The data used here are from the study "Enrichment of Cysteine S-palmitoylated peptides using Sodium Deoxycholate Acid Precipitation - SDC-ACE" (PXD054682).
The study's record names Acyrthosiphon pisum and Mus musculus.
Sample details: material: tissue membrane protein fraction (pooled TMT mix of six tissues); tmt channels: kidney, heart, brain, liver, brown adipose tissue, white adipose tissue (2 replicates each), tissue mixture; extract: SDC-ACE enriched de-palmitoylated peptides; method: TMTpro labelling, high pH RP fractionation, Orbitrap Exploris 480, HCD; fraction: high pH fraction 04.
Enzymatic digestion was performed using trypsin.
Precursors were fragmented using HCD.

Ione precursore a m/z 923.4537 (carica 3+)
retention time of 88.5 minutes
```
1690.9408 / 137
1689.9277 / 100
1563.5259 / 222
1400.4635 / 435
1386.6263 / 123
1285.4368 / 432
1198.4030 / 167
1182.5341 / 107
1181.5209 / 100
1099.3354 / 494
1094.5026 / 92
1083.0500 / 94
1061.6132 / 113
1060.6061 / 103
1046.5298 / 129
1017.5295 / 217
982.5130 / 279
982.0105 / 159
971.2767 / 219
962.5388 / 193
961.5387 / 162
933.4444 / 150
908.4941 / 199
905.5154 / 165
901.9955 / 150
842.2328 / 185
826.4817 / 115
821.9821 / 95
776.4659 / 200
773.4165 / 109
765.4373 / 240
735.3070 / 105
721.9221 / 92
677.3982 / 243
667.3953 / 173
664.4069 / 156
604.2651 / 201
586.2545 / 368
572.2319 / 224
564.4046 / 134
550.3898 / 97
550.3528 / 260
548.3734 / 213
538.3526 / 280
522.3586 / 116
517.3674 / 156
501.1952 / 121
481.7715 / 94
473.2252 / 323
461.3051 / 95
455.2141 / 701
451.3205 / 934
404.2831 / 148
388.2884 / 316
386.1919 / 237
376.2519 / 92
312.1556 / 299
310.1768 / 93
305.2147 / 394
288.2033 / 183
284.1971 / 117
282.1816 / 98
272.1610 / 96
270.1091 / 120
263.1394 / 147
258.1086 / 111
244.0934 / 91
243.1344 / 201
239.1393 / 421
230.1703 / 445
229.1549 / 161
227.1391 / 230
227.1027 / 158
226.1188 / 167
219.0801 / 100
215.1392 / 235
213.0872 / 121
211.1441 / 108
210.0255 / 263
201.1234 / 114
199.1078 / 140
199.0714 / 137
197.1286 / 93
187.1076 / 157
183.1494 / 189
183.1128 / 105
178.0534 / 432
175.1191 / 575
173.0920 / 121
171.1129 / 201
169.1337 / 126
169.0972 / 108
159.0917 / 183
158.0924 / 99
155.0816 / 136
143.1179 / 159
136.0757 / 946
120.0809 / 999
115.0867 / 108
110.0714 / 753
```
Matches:
1) (+42.01)-TLESMMAC(+57.02)C(+57.02)LSDEVK(+304.21)ESK(+304.21) (99%)
Backbone bonds with an ion: 14 of 17; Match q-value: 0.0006; Protein: Guanine nucleotide-binding protein subunit alpha-11 (Gna11, P21278); Location: 2-19; Species: Mus musculus; Observed mass: 2767.339 Da
Peaks accounted for:
| m/z | ion |
|---|---|
| 451.3205 | y1 +K(+304.21) |
| 538.3526 | y2 +S |
| 667.3953 | y3 +E |
| 550.3528 | y4 2+ +K(+304.21) |
| 664.4069 | y6 2+ +EV |
| 721.9221 | y7 2+ +D |
| 765.4373 | y8 2+ +S |
| 821.9821 | y9 2+ +L |
| 901.9955 | y10 2+ +C(+57.02) |
| 982.0105 | y11 2+ +C(+57.02) |
| 1017.5295 | y12 2+ +A |
| 1083.0500 | y13 2+ +M |
| 386.1919 | b3 +(+42.01)-TLE |
| 473.2252 | b4 +S |
| 604.2651 | b5 +M |
| 735.3070 | b6 +M |
| 239.1393 | b2-H2O |
| 455.2141 | b4-H2O |
| 586.2545 | b5-H2O |
| 229.1549 | a2 |
| 305.2147 | tag ion |
| 982.5130 | y11 2+ iso1 |